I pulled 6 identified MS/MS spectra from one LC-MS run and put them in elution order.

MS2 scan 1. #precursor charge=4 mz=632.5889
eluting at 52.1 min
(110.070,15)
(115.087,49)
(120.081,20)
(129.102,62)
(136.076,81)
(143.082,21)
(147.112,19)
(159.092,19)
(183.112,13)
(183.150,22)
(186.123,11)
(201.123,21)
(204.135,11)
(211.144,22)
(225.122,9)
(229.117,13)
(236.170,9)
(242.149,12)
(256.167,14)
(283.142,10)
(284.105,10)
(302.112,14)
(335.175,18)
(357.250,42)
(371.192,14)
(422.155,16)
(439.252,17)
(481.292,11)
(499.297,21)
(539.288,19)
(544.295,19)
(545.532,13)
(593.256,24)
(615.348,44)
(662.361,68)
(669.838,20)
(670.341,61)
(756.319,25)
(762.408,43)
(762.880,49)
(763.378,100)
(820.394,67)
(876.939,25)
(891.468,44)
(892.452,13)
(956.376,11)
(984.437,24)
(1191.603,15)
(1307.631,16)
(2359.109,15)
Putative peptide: RIQTYLQSTKPIIDLYEEMGK as its M+1 isotope (confidence 90%)
Calculated monoisotopic mass: 2525.3200 Da
Cleavages seen: 9 of 20
Organism: Homo sapiens
Peak annotations:
m/z 136.08: imm Y
m/z 662.36: b5
m/z 129.10: y1-H2O
m/z 756.32: y6
m/z 593.26: y5
m/z 984.44: y8
m/z 499.30: b4
m/z 147.11: y1
m/z 335.18: y3
m/z 439.25: int(PIID)
m/z 1307.63: y11
m/z 422.16: int(YEE)
m/z 481.29: b4-H2O
m/z 204.14: y2
m/z 186.12: y2-H2O

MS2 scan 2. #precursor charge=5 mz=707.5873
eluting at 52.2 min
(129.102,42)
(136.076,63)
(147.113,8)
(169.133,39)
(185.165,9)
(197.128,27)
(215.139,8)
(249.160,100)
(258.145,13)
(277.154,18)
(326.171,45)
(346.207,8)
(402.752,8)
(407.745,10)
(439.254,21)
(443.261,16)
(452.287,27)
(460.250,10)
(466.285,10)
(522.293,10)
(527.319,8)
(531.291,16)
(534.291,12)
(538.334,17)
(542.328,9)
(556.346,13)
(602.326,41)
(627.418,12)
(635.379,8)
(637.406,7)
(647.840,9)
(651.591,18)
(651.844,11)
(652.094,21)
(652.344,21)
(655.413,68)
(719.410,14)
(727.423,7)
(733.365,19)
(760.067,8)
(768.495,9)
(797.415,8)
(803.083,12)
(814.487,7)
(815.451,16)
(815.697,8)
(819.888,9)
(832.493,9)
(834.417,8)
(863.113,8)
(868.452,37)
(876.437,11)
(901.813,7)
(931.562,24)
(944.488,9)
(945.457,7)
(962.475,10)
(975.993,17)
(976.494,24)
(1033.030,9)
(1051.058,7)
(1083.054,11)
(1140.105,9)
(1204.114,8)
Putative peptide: YIKEGKIVPVEITISLLKREM(+15.99)DQTMAANAQK (confidence 99%)
Calculated monoisotopic mass: 3532.8997 Da
Cleavages seen: 17 of 30
Organism: Homo sapiens
Peak annotations:
m/z 249.16: a2
m/z 136.08: imm Y
m/z 326.17: int(PVE)
m/z 129.10: y1-H2O
m/z 602.33: y6
m/z 169.13: int(VP-CO)
m/z 868.45: y23³⁺
m/z 197.13: int(VP)
m/z 976.49: y17²⁺ iso1
m/z 931.56: b8
m/z 439.25: int(PVEI)
m/z 733.37: y7
m/z 277.15: b2
m/z 975.99: y17²⁺
m/z 443.26: int(KEGK)
m/z 531.29: y5
m/z 719.41: b6
m/z 258.15: y2-NH3
m/z 803.08: y21³⁺
m/z 534.29: b4
m/z 1083.05: y19²⁺
m/z 466.29: b8²⁺
m/z 962.48: y9
m/z 407.75: b7-H2O²⁺
m/z 460.25: y4
m/z 832.49: b7
m/z 1204.11: y21²⁺
m/z 147.11: y1
m/z 760.07: y20³⁺
m/z 346.21: y3
m/z 834.42: y8
m/z 215.14: int(IT)
m/z 814.49: b7-H2O
m/z 727.42: b13-NH3²⁺
m/z 1051.06: y19-CH4SO²⁺
m/z 945.46: y9-NH3

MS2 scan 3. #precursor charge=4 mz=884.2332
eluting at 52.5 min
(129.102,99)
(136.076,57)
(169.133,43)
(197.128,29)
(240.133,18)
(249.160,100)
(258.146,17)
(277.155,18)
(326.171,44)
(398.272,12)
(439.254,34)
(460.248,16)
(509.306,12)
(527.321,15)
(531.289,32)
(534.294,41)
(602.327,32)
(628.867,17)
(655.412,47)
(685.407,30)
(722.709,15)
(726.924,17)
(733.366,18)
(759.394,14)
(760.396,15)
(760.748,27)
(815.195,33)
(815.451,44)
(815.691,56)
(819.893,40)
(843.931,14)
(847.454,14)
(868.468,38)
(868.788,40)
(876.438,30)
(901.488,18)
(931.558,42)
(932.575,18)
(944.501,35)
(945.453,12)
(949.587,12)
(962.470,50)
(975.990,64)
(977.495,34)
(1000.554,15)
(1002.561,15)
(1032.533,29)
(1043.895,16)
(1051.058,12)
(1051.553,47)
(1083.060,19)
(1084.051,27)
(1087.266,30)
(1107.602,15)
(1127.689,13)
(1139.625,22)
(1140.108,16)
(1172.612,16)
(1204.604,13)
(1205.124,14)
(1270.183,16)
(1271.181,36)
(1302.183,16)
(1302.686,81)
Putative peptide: YIKEGKIVPVEITISLLKREM(+15.99)DQTMAANAQK (confidence 98%)
Calculated monoisotopic mass: 3532.8997 Da
Cleavages seen: 16 of 30
Organism: Homo sapiens
Peak annotations:
m/z 249.16: a2
m/z 129.10: y1-H2O
m/z 975.99: y17²⁺
m/z 136.08: imm Y
m/z 962.47: y9
m/z 815.45: y29⁴⁺ iso1
m/z 326.17: int(PVE)
m/z 169.13: int(VP-CO)
m/z 931.56: b8
m/z 534.29: b4
m/z 868.47: y23³⁺
m/z 439.25: int(PVEI)
m/z 815.20: y29⁴⁺
m/z 602.33: y6
m/z 531.29: y5
m/z 685.41: b12²⁺
m/z 1087.27: b29³⁺
m/z 1032.53: y18²⁺
m/z 197.13: int(VP)
m/z 1083.06: y19²⁺
m/z 901.49: y24³⁺
m/z 733.37: y7
m/z 277.16: b2
m/z 726.92: b13-H2O²⁺
m/z 628.87: b11²⁺
m/z 258.15: y2-NH3
m/z 460.25: y4
m/z 1043.90: y28³⁺
m/z 1302.18: y23²⁺
m/z 1270.18: y23-CH4SO²⁺
m/z 1127.69: b10
m/z 945.45: y9-NH3
m/z 1051.06: y19-CH4SO²⁺

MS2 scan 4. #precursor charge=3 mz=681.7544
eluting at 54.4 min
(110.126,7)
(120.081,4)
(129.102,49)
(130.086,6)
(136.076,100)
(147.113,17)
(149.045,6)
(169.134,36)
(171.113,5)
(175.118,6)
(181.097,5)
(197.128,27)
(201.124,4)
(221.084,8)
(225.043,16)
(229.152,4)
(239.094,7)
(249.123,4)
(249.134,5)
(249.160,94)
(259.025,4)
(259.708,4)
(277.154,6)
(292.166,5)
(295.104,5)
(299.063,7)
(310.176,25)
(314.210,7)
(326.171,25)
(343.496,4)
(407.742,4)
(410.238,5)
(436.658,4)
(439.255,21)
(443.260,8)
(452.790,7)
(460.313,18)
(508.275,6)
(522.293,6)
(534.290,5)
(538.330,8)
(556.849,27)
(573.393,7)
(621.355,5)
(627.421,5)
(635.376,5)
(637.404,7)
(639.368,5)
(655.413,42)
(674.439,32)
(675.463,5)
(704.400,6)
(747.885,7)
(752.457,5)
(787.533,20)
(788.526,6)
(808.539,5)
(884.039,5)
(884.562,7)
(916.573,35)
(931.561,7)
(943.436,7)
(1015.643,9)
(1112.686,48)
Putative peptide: YIKEGKIVPVEITISLLK (confidence 98%)
Calculated monoisotopic mass: 2042.2391 Da
Cleavages seen: 10 of 17
Organism: Homo sapiens
Peak annotations:
m/z 136.08: imm Y
m/z 249.16: a2
m/z 129.10: y1-H2O
m/z 1112.69: y10
m/z 169.13: int(VP-CO)
m/z 916.57: y8
m/z 674.44: y6
m/z 556.85: y10²⁺
m/z 197.13: int(VP)
m/z 326.17: int(PVE)
m/z 439.26: int(PVEI)
m/z 787.53: y7
m/z 460.31: y4
m/z 147.11: y1
m/z 1015.64: y9
m/z 443.26: int(KEGK)
m/z 931.56: b8
m/z 573.39: y5
m/z 277.15: b2
m/z 130.09: y1-NH3
m/z 884.04: y16²⁺
m/z 534.29: b4
m/z 407.74: b7-H2O²⁺
m/z 201.12: int(IS)

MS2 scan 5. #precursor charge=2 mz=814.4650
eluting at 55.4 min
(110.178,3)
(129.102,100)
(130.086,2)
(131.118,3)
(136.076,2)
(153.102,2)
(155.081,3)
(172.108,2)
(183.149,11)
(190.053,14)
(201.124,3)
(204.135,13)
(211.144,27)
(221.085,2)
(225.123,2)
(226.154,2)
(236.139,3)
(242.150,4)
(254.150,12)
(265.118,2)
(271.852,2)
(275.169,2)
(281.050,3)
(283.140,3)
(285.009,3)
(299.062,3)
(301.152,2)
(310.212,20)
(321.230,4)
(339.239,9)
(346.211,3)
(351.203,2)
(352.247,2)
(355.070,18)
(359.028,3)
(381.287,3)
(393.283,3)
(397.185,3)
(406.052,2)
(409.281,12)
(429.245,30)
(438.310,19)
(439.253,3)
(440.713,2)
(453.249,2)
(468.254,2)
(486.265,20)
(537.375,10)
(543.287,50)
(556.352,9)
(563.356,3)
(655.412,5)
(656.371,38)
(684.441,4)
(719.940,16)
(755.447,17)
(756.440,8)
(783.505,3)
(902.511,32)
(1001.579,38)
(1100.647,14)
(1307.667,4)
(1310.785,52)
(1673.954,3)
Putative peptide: (+42.01)-M(+15.99)KPLVVFVLGGPGAGK (confidence 99%)
Calculated monoisotopic mass: 1626.9167 Da
Cleavages seen: 12 of 15
Organism: Homo sapiens
Peak annotations:
m/z 129.10: y1-H2O
m/z 1310.79: y14
m/z 543.29: y7
m/z 1001.58: y11
m/z 656.37: y8
m/z 902.51: y10
m/z 429.25: y5
m/z 211.14: int(PL)
m/z 486.27: y6
m/z 310.21: int(PLV)
m/z 438.31: int(KPLV)
m/z 755.45: y9
m/z 719.94: y15²⁺
m/z 1100.65: y12
m/z 190.05: b1
m/z 204.14: y2
m/z 254.15: b2-CH4SO
m/z 409.28: int(PLVV)
m/z 183.15: int(PL-CO)
m/z 556.35: int(PLVVF)
m/z 339.24: int(KPL)
m/z 283.14: int(GPGA)
m/z 346.21: int(VVF)
m/z 563.36: b5-CH4SO
m/z 397.19: b3-H2O
m/z 155.08: int(GP)
m/z 351.20: b3-CH4SO
m/z 275.17: y3
m/z 130.09: y1-NH3
m/z 226.15: int(KP)

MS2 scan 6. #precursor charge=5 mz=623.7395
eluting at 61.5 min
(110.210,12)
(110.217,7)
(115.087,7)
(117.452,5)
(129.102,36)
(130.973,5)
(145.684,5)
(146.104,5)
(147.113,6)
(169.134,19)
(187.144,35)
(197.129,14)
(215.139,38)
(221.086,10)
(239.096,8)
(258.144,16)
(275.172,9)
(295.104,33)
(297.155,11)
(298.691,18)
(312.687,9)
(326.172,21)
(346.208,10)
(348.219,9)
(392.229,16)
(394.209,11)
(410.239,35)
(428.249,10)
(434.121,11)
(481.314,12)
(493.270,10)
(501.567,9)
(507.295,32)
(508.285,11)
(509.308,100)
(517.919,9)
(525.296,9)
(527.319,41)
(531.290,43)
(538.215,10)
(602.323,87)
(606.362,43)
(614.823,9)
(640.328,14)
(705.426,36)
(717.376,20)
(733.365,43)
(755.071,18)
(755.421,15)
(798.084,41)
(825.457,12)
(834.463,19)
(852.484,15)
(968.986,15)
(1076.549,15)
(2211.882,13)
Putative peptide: EGKIVPVEITISLLKREMDQTMAANAQK as its M+1 isotope (confidence 90%)
Calculated monoisotopic mass: 3112.6624 Da
Cleavages seen: 10 of 27
Organism: Homo sapiens
Peak annotations:
m/z 509.31: b5-H2O
m/z 602.32: y6
m/z 606.36: b6-H2O
m/z 531.29: y5
m/z 733.37: y7
m/z 527.32: b5
m/z 215.14: int(IT)
m/z 129.10: y1-H2O
m/z 705.43: b7-H2O
m/z 187.14: int(IT-CO)
m/z 410.24: b4-H2O
m/z 326.17: int(PVE)
m/z 834.46: b8-H2O
m/z 169.13: int(VP-CO)
m/z 258.14: y2-NH3
m/z 852.48: b8
m/z 197.13: int(VP)
m/z 297.16: b3-H2O
m/z 428.25: b4
m/z 346.21: y3
m/z 275.17: y2
m/z 312.69: b6²⁺
m/z 525.30: b10-NH3²⁺
m/z 147.11: y1

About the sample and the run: Sample source (organism): Homo sapiens. The enzyme used for digestion was trypsin. The data were collected using HCD fragmentation.